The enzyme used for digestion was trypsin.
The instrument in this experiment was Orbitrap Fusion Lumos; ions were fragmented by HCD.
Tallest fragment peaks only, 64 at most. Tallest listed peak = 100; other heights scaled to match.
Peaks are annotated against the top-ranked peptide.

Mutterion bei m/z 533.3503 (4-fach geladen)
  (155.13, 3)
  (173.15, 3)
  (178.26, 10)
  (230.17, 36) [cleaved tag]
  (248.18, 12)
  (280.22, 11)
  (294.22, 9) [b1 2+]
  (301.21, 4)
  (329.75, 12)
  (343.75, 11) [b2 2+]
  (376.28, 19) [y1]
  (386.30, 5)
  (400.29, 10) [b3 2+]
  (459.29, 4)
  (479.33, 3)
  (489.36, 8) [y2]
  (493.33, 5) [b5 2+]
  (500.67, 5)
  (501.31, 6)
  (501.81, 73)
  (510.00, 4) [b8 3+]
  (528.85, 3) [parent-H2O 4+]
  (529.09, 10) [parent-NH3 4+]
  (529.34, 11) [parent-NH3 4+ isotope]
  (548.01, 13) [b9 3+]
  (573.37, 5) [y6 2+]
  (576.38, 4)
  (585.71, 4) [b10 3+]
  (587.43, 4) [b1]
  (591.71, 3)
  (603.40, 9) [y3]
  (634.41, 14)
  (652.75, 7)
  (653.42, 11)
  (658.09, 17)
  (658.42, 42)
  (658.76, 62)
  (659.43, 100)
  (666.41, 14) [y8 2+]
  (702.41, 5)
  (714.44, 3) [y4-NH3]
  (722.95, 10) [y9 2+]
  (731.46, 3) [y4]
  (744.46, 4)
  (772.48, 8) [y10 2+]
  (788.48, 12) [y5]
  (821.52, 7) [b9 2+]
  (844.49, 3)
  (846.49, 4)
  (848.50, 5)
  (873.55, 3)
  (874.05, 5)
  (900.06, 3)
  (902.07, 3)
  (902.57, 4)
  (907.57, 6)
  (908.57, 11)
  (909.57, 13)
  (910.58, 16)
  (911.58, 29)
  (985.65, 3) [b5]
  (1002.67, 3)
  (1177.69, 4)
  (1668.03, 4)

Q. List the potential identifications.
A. [+229.1629]-K[+229.1629]VLGEK[+229.1629]GQNIK[+229.1629] 99%